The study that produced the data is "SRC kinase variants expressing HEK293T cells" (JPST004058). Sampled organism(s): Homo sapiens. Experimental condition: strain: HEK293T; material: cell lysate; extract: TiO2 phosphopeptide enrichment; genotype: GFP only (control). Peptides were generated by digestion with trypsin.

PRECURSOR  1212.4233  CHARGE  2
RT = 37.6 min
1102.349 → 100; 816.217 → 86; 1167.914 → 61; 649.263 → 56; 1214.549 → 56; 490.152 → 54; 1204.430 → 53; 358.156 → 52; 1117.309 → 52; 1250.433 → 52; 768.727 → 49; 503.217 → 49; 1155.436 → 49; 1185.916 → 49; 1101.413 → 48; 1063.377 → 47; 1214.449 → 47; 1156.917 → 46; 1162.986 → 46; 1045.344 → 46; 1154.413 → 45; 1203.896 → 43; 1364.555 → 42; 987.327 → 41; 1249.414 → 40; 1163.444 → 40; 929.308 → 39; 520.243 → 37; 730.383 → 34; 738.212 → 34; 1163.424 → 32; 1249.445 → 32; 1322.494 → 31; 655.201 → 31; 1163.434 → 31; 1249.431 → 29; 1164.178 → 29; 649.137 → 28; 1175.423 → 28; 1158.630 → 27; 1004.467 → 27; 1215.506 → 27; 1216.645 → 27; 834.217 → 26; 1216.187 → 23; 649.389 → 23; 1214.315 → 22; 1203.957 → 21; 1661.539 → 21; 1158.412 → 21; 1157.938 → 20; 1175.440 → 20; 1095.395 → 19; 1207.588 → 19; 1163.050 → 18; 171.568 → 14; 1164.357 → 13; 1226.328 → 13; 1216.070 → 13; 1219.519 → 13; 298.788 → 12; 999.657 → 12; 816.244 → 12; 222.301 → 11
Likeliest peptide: EDDEDDDIDLFGS[+79.9663]DNEEEDK
Estimated probability: 55%
Precursor neutral mass: 2422.832 Da
Assignments:
* 649.263 = y(5)
* 816.217 = b(7)-H2O
* 834.217 = b(7)
* 929.308 = b(8)-H2O
* 1045.344 = y(8)
* 1102.349 = y(9)
* 1163.434 = parent-H3PO4^2
* 1175.423 = b(10)
* 1203.896 = parent-NH3^2
* 1249.431 = y(10)
* 1322.494 = b(11)
* 1661.539 = b(14)